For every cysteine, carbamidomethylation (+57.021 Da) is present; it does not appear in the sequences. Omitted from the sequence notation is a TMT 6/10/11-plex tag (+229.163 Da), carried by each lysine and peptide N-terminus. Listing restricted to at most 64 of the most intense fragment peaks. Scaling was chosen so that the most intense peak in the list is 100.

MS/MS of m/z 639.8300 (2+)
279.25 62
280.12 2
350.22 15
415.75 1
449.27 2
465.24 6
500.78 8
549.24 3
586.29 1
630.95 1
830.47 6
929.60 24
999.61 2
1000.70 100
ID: ASNNDVVAPY
Confidence: fairly high
Mods: only the fixed ones; Calculated mass: 1277.6455 Da; Precursor mass error: -0.0 ppm; Intensity explained: 89%; Cleavages seen: 3 of 9; Protein match: Glutamate dehydrogenase (PAPYR_7442, A0ABQ8UCY7); Neutral mass: 1277.645 Da
Peak annotations:
279.25 62 y2
280.12 2 unknown
350.22 15 y3
415.75 1 unknown
449.27 2 y4
465.24 6 unknown
500.78 8 unknown
549.24 3 unknown
586.29 1 unknown
630.95 1 unknown
830.47 6 b6
929.60 24 b7
999.61 2 unknown
1000.70 100 b8

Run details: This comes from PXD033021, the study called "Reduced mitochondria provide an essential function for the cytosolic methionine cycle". Material from Paratrimastix pyriformis was analysed. The sample: material: cells; tmt channels: differential centrifugation subcellular fractions (LOPIT). Proteins were subjected to digestion with trypsin. Instrument and fragmentation method: Orbitrap Fusion, CID. Expect fragment mass errors of up to 0.5 m/z.